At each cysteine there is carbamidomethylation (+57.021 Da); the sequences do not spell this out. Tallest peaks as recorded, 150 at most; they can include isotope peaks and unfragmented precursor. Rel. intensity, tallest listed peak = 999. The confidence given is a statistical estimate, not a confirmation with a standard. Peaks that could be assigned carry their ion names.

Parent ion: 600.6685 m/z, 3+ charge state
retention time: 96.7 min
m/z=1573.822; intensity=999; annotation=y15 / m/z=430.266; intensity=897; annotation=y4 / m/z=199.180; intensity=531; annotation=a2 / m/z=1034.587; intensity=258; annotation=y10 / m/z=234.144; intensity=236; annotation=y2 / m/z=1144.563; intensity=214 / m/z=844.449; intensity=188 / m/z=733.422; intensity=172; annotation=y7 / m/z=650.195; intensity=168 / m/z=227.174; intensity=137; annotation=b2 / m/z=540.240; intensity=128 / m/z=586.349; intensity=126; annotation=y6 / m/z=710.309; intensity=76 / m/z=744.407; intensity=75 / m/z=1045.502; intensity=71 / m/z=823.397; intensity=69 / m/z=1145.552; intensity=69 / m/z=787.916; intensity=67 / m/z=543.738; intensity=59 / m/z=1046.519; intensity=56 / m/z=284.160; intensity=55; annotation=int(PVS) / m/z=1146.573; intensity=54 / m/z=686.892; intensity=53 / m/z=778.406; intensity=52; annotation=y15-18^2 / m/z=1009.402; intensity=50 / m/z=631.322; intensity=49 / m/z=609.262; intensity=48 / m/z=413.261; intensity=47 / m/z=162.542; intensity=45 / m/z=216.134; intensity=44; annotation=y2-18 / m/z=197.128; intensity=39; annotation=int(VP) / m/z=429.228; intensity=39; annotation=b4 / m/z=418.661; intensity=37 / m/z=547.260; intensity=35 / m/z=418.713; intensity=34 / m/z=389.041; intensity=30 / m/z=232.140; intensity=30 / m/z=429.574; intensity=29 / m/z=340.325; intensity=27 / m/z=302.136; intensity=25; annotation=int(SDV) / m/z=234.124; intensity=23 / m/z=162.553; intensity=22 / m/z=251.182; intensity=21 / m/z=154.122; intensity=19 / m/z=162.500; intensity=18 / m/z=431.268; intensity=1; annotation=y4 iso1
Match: ILSDVTHSTIFGVPVSK
Confidence: 0.90
Lower-ranked matches: none
Calculated monoisotopic mass: 1798.9829 Da
Precursor error: +0.4 ppm
Cleavages seen: 7 of 16
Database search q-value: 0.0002
Measured neutral mass: 1798.984 Da

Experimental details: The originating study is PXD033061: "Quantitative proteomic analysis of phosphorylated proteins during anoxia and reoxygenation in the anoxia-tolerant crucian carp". Sampled organism(s): Carassius carassius. Sample conditions: material: brain; extract: phosphopeptides (TiO2 enrichment). For digestion, trypsin was used. Instrument = Q Exactive.